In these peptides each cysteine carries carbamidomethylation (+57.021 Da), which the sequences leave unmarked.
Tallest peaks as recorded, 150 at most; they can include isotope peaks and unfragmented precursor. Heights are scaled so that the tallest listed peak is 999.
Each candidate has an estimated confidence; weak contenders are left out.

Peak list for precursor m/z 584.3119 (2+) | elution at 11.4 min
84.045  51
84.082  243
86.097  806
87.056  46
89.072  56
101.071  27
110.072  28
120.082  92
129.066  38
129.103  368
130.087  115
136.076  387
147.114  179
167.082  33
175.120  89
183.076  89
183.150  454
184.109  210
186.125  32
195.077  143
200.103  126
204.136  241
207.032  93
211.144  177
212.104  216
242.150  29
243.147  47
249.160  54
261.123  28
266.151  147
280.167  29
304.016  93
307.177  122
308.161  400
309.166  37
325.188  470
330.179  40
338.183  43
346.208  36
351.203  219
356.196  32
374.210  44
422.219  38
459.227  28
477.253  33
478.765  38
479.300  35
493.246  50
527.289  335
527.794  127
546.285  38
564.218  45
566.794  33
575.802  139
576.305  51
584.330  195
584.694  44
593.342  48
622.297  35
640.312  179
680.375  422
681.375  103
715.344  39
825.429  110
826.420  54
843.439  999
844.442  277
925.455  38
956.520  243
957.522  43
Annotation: 147.114 y1, 204.136 y2, 351.203 y3, 479.300 y4, 593.342 y5, 680.375 y6, 843.439 y7, 422.219 y7²⁺, 956.520 y8, 478.765 y8²⁺, 527.289 y9²⁺, 212.104 b2, 325.188 b3, 129.103 y1-H2O, 130.087 y1-NH3, 186.125 y2-H2O, 825.429 y7-H2O, 826.420 y7-NH3, 195.077 b2-NH3, 307.177 b3-H2O, 308.161 b3-NH3, 87.056 a1, 184.109 a2, 575.802 parent-NH3²⁺, 183.150 PI-CO internal, 211.144 PI internal, 243.147 NK internal, 330.179 SNK internal, 374.210 PIY internal, 493.246 YSNK internal, 84.082 imm K-NH3, 86.097 imm L/I, 120.082 imm F, 136.076 imm Y, 309.166 b3-NH3 iso1, 527.794 y9²⁺ iso1, 576.305 parent-NH3²⁺ iso1, 681.375 y6 iso1, 844.442 y7 iso1, 957.522 y8 iso1
Best candidate: NPIYSNKFGK
Assignment confidence: 99%
Other possibilities: none found
Mods: none | Chemical formula: C54H82N14O15 | Error: +0.7 ppm | Intensity explained: 82% | Observed mass: 1166.609 Da | Order not fixed by the main ion series: none

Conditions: Digestion protease: trypsin. Instrument used: Q Exactive HF. Fragmentation used: HCD.